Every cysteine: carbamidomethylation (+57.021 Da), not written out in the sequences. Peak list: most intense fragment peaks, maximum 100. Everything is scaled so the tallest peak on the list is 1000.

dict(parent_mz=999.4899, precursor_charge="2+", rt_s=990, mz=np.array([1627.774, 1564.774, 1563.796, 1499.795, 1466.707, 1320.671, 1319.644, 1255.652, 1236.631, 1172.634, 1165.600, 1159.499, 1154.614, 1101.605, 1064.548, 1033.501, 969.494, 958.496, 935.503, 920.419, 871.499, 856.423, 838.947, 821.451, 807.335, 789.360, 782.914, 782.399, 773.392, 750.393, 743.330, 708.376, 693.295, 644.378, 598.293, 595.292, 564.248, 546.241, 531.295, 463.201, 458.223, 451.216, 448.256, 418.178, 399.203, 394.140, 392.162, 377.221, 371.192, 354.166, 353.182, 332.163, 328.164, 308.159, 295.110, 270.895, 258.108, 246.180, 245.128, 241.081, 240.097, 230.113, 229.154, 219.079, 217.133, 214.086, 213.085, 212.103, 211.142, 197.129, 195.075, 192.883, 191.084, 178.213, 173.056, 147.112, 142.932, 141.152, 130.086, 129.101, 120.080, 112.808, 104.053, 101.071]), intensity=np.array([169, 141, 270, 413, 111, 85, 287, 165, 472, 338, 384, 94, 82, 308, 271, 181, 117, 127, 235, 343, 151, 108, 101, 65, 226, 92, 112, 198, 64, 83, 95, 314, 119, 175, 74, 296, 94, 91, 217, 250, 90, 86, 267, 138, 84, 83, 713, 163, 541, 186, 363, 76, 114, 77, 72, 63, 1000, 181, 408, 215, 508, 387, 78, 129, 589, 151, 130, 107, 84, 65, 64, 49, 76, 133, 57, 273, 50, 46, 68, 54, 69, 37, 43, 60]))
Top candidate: QELPFM(ox)ATENIIM(ox)AMVK, probability 99%
Elemental formula: C87H144N20O27S3; Monoisotopic mass: 1996.9672 Da; Explained intensity: 67%; Backbone bonds with an ion: 13 of 16; Precursor neutral mass: 1996.965 Da; Residues the ladder does not order: Q1-E2, P4-M6
Ions assigned: 147.112: y1, 246.180: y2, 377.221: y3, 448.256: y4, 595.292: y5, 708.376: y6, 821.451: y7, 935.503: y8, 1064.548: y9, 1165.600: y10, 1236.631: y11, 1627.774: y14, 258.108: b2, 371.192: b3, 129.101: y1-H2O, 130.086: y1-NH3, 229.154: y2-NH3, 531.295: y5-CH4SO, 644.378: y6-CH4SO, 871.499: y8-CH4SO, 1172.634: y11-CH4SO, 1563.796: y14-CH4SO, 240.097: b2-H2O, 241.081: b2-NH3, 353.182: b3-H2O, 354.166: b3-NH3, 451.216: b4-NH3, 1159.499: b10-H2O, 101.071: a1, 230.113: a2, 191.084: internal M(ox)A-CO, 211.142: internal LP, 217.133: internal PF-CO, 219.079: internal M(ox)A, 245.128: internal PF, 295.110: internal FM(ox), 332.163: internal IM(ox)A, 392.162: internal PFM(ox), 458.223: internal TENI, 463.201: internal PFM(ox)A, 564.248: internal PFM(ox)AT, 104.053: imm. M, 120.080: imm. F

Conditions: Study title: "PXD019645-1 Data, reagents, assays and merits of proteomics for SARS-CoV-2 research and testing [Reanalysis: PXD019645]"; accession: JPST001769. Digested with trypsin. Instrument for these spectra: Orbitrap Fusion Lumos.